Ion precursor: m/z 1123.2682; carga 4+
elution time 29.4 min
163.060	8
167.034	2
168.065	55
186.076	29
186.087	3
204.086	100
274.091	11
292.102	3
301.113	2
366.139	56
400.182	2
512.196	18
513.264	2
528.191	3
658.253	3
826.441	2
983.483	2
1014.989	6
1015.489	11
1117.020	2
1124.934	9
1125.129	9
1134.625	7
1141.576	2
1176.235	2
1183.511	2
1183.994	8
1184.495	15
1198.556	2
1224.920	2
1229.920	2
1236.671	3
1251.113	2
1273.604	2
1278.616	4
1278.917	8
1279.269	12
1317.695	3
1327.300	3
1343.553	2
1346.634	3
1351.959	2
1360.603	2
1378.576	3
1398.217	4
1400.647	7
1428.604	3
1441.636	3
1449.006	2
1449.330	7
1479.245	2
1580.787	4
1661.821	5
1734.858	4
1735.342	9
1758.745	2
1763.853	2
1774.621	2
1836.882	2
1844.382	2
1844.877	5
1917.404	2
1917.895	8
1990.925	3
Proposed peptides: no peptide assigned

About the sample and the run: Protein digestion was performed with trypsin. Fragmentation was carried out by HCD.